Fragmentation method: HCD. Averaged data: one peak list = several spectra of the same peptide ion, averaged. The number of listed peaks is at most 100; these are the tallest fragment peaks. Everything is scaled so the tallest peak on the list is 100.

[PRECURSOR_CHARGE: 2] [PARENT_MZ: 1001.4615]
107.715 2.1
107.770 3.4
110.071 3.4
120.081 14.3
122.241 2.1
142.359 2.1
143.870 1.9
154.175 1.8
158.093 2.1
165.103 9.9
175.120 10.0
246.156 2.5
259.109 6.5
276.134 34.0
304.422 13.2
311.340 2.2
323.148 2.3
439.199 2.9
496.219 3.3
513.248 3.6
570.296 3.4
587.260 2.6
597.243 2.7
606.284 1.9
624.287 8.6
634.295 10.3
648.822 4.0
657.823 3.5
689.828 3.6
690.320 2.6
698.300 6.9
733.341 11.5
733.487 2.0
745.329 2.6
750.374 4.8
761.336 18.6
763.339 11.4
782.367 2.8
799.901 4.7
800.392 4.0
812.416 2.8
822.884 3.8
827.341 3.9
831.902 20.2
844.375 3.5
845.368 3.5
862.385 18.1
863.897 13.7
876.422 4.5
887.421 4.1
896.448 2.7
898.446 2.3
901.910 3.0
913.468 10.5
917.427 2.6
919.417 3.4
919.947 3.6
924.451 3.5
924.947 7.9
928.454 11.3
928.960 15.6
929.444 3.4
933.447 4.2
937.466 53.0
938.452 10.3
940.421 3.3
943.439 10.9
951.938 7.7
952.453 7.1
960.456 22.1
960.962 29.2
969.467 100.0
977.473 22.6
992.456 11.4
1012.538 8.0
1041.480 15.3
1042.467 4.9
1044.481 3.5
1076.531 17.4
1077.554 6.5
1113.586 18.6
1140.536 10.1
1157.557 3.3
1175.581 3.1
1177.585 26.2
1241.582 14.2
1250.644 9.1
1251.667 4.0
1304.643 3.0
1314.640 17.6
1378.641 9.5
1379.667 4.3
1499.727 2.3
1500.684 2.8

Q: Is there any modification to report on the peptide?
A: Yes. Modification entry: oxidation on M14 and oxidation on M15.

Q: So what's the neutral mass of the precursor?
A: By the relation M = (m/z − 1.00728) × 2, M is 2000.908 Da.

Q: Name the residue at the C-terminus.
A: R (arginine).

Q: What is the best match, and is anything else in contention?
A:
* FQYGQHTVTLETGM[+15.9949]M[+15.9949]AR, 99%

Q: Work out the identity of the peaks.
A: 110.07 = Imm-H | 120.08 = Imm-F | 158.09 = y1-NH3 | 175.12 = y1 | 246.16 = y2 | 259.11 = b2-NH3 | 276.13 = b2 | 323.15 = GQH internal | 439.20 = b3 | 496.22 = b4 | 597.24 = y5 | 624.29 = b5 | 634.30 = y6-CH4SO | 657.82 = y12-CH4SO++ | 689.83 = y12++ | 690.32 = y12++ 13C | 698.30 = y6 | 733.34 = a6 | 750.37 = y14-CH4SO++ | 761.34 = b6 | 763.34 = y7-CH4SO | 782.37 = y14++ | 827.34 = y7 | 831.90 = y15-CH4SO++ | 844.38 = b7-H2O | 845.37 = b7-NH3 | 862.39 = b7 | 863.90 = y15++ | 876.42 = y8-CH4SO | 919.42 = y16-NH3++ | 940.42 = y8 | 943.44 = b8-H2O | 969.47 = precursor-CH4SO++ | 977.47 = y9-CH4SO | 992.46 = precursor-H2O++ | 1041.48 = y9 | 1042.47 = y9 13C | 1044.48 = b9-H2O | 1076.53 = y10-CH4SO | 1140.54 = y10 | 1157.56 = b10-H2O | 1175.58 = b10 | 1177.59 = y11-CH4SO | 1241.58 = y11 | 1304.64 = b11 | 1314.64 = y12-CH4SO | 1378.64 = y12 | 1379.67 = y12 13C | 1499.73 = y14-CH4SO

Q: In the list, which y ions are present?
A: y1, y2, y5, y6, y7, y8, y9, y10, y11, y12, y14 and y15.

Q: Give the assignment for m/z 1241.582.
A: m/z 1241.582: y11, the last 11 residues (TVTLETGMMAR), charge 1+.

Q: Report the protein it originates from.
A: Polyribonucleotide nucleotidyltransferase (pnp, P05055), residues 9 to 25.

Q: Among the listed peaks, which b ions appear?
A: b2, b3, b4, b5, b6, b7, b10 and b11.